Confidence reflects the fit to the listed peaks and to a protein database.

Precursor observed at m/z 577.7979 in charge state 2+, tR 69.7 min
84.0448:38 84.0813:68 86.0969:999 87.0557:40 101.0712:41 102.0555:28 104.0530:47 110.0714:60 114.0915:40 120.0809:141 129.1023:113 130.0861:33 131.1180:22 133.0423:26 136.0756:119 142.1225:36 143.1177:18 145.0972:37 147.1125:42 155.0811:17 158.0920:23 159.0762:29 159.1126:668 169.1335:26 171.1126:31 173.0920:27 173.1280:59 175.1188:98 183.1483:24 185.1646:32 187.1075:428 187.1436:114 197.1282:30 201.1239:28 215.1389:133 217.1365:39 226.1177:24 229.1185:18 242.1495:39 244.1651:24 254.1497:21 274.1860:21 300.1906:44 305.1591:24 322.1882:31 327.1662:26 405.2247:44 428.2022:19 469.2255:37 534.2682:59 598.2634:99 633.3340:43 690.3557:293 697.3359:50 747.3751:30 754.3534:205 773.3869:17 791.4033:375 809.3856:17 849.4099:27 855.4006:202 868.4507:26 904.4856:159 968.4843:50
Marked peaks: y1 = 175.1188, y2 = 322.1882, y3 = 469.2255, y4 = 598.2634, y5 = 697.3359, y6 = 754.3534, y7 = 855.4006, y7 2+ = 428.2022, y8 = 968.4843, b2 = 187.1075, b3 = 300.1906, y1-NH3 = 158.0920, y2-NH3 = 305.1591, y3-CH4SO = 405.2247, y4-CH4SO = 534.2682, y5-CH4SO = 633.3340, y6-CH4SO = 690.3557, y7-CH4SO = 791.4033, y8-CH4SO = 904.4856, a2 = 159.1126, internal TG = 159.0762, internal IT-CO = 187.1436, internal IT-H2O = 197.1282, internal VE-CO = 201.1239, internal IT = 215.1389, internal VE = 229.1185, imm. E-H2O = 84.0448, imm. L/I = 86.0969, imm. E = 102.0555, imm. M = 104.0530, imm. F = 120.0809
Possible identities:
#1 SVITGVEM[Oxidation]FR (0.99)
Modifications: oxidation on M8; Calculated monoisotopic mass: 1153.5801 Da; Intensity explained: 79%; Residues the ladder does not order: S1-V2

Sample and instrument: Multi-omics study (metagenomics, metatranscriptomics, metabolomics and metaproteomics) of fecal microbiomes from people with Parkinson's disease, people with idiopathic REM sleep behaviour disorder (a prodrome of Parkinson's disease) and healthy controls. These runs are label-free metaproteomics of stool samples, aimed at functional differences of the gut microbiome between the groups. The digestion used trypsin. Which instrument? Q Exactive HF.